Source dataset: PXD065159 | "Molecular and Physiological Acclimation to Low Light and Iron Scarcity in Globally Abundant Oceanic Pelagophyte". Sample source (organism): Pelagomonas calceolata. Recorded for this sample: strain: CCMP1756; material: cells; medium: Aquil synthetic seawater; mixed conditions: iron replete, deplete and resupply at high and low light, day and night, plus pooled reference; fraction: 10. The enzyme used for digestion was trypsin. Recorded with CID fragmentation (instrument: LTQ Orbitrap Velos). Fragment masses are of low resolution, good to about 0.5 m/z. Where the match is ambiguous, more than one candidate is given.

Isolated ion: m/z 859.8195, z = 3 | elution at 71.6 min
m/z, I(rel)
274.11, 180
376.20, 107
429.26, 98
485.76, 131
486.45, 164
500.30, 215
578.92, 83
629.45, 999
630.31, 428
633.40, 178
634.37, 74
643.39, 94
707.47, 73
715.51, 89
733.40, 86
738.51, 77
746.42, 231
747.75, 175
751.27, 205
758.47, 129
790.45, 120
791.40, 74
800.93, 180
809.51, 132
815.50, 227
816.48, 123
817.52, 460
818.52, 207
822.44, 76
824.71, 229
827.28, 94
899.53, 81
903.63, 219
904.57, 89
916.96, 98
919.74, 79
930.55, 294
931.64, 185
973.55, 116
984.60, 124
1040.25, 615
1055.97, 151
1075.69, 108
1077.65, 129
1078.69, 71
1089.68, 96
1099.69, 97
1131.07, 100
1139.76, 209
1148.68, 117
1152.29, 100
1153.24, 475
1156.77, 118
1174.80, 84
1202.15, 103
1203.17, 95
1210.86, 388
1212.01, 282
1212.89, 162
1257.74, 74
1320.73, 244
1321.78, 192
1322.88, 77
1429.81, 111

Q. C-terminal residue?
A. R, that is, arginine.

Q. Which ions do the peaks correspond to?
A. y_2 at 274.11, b_2 at 429.26, y_4 at 500.30, y_8++ at 578.92, y_9++ at 629.45, b_4 at 633.40, b_4 isotope at 634.37, y_11++ at 715.51, b_5 at 746.42, y_12++ at 751.27, y_13-H2O++ at 815.50, b_6 at 817.52, b_6 isotope at 818.52, y_13++ at 824.71, y_15++ at 916.96, b_7 at 930.55, b_7 isotope at 931.64, y_16++ at 973.55, b_8 at 1077.65, b_8 isotope at 1078.69, y_7 at 1099.69, b_9 at 1148.68, y_8 at 1156.77, b_19++ at 1202.15, y_9 at 1257.74, b_11 at 1320.73, b_11 isotope at 1321.78, y_11 at 1429.81

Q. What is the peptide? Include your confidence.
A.
#1 [TMT6plex]-AQGFLALFAGDTGEIK[TMT6plex]PEVR	very strong

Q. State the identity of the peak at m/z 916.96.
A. m/z: 916.96 | Ion: y_15++ | Description: the last 15 residues (ALFAGDTGEIKPEVR), charge 2+

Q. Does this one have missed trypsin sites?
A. There are none.

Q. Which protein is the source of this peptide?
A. RuvB-like helicase (PCAL00307_LOCUS14350, A0A7S4E9J7), residues 257 to 276.

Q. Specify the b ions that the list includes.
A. b2, b4, b5, b6, b7, b8, b9, b11 and b19.